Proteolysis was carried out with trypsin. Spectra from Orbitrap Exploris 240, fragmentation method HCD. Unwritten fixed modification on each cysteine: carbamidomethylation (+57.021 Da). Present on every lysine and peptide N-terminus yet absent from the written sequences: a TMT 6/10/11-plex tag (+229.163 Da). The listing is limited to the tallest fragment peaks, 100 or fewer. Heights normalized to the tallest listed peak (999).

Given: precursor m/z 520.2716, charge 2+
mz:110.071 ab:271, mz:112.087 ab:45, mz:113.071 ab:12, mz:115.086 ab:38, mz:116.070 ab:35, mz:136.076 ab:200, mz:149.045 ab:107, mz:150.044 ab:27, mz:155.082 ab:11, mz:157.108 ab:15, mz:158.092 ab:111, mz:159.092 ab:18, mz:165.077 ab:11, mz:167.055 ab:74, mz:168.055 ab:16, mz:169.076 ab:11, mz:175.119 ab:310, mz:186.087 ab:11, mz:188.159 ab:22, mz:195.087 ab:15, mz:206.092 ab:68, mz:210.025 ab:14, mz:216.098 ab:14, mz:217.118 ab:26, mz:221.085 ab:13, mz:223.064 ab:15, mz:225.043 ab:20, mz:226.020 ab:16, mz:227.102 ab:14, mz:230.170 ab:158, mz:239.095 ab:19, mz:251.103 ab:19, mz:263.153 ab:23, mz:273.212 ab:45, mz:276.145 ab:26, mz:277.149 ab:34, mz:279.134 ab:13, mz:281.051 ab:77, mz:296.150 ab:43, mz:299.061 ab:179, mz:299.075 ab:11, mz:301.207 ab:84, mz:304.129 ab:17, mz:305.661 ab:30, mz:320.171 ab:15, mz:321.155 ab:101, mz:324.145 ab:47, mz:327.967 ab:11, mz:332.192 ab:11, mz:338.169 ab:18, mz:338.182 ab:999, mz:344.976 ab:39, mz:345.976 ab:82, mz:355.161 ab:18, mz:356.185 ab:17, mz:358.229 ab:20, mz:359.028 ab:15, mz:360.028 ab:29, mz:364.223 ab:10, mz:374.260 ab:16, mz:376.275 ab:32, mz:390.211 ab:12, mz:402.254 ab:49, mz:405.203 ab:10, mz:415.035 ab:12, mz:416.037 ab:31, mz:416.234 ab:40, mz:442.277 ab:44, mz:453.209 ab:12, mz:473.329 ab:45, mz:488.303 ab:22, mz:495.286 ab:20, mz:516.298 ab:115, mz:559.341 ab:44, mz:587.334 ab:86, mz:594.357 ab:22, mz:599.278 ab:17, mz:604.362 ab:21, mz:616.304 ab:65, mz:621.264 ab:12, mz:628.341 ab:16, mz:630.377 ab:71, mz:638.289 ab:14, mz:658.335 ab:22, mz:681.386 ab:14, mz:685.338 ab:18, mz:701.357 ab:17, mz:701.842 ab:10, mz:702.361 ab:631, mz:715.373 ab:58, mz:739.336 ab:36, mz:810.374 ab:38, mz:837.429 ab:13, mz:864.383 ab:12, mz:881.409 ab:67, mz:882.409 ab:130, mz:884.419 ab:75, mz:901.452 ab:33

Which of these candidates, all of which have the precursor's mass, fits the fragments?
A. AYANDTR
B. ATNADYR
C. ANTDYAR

Answer: B

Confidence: 99%
Annotated peaks: y2 = 338.18; b5 = 702.36; y1 = 175.12; Y immonium = 136.08; intact tag = 230.17; b3 = 516.30; y1-NH3 = 158.09; y2-NH3 = 321.16; b4 = 587.33; b1 = 301.21; b2 = 402.25; R-NH3 immonium = 112.09; a1 = 273.21; a4 = 559.34; y6 = 739.34; a3 = 488.30; b5-NH3 = 685.34; a2 = 374.26; y2-H2O = 320.17; y1-H2O = 157.11; y5 = 638.29; int. TN = 216.10; y3 = 453.21; y5-NH3 = 621.26; int. NA = 186.09